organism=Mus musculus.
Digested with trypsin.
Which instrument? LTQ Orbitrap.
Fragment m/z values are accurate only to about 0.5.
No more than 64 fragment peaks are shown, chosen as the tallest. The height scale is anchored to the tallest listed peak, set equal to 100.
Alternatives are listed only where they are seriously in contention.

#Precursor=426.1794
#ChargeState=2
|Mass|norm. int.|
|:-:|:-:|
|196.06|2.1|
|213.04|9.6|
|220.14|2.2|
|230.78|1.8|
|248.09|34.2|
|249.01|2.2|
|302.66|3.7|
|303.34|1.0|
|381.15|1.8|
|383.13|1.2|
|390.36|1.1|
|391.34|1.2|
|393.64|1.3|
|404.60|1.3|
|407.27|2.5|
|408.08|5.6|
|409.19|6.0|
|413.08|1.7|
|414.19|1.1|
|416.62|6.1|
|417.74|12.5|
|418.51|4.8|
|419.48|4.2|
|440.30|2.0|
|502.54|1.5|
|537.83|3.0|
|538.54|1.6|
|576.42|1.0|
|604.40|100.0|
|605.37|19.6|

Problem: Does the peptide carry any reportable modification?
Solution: Affirmative: carbamidomethylation on C2 and carbamidomethylation on C5.

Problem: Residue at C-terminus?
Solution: It is arginine (R).

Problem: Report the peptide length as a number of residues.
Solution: 7 residues long.

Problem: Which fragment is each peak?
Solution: 604.40 -> y5, 302.66 -> y5 2+, 248.09 -> b2, 220.14 -> a2, 605.37 -> y5 isotope

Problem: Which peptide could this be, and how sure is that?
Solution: SC[Carbamidomethyl]PAC[Carbamidomethyl]TR
Probability: 85%
Competing matches: n/a

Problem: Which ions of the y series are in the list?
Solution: y5.

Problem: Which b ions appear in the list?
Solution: b2.

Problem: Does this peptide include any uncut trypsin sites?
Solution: None were missed.

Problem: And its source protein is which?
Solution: Myeloperoxidase (Mpo, P11247), residues 289 to 295.